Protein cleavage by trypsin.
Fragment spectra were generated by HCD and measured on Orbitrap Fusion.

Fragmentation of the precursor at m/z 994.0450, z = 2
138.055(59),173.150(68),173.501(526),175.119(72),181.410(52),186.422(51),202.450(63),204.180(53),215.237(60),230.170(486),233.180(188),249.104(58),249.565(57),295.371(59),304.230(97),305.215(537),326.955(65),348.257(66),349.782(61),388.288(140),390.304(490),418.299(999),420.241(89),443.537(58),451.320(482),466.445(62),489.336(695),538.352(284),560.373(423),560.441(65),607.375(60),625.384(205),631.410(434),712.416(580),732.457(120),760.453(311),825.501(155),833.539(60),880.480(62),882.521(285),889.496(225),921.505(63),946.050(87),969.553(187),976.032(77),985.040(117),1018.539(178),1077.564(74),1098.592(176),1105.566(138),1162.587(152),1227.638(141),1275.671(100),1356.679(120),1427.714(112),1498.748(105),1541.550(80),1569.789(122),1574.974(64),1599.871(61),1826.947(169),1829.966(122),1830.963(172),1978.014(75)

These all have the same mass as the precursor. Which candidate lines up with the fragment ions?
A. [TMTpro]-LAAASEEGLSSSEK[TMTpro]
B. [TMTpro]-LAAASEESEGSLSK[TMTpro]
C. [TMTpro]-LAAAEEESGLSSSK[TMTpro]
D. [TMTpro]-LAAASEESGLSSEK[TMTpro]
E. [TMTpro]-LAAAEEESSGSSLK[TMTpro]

[TMTpro]-LAAAEEESGLSSSK[TMTpro] (C). How many b and y ions does each candidate match? 9 for A, 10 for B, 23 for C, 9 for D and 17 for E.

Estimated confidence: very high
Fragment ions:
  305.215 intact tag
  390.304 a1
  418.299 b1
  451.320 y1
  489.336 b2
  538.352 y2
  560.373 b3
  607.375 y3-H2O
  625.384 y3
  631.410 b4
  712.416 y4
  732.457 a5
  760.453 b5
  825.501 y5
  882.521 y6
  889.496 b6
  969.553 y7
  985.040 precursor-H2O++
  1018.539 b7
  1098.592 y8
  1105.566 b8
  1162.587 b9
  1227.638 y9
  1275.671 b10
  1356.679 y10
  1427.714 y11
  1498.748 y12
  1569.789 y13